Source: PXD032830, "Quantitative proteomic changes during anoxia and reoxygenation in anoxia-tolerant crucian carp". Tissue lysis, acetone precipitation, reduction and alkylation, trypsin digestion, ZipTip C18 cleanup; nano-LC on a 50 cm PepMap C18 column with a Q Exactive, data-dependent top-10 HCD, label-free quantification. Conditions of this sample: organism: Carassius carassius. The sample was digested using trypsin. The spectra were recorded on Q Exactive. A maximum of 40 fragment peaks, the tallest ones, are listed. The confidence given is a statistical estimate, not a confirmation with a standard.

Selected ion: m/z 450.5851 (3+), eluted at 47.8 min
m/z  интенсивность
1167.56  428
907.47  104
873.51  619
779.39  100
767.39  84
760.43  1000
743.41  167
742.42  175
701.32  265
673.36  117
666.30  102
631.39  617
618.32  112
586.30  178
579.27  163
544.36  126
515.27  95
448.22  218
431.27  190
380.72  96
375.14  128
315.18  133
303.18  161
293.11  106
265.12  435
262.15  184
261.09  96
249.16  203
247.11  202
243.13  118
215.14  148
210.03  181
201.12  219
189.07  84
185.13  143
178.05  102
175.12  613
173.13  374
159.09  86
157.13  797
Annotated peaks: 760.43 -> y6; 157.13 -> a2; 873.51 -> y7; 631.39 -> y5; 175.12 -> y1; 265.12 -> int. EY-CO; 173.13 -> int. SL-CO; 201.12 -> int. SL; 431.27 -> y3; 742.42 -> y6-H2O; 743.41 -> y6-NH3; 303.18 -> y2; 215.14 -> int. LE-CO; 185.13 -> b2; 544.36 -> y4; 243.13 -> int. LE; 293.11 -> int. EY; 380.72 -> y6^2
Peptide call: ALEYIESLKQR [secure, 99%]
Mods: none | Calculated monoisotopic mass: 1348.7351 Da | Explained intensity: 64% | Bonds covered: 8 of 10 | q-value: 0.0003 | Order taken from the database: A1-L2, E3-Y4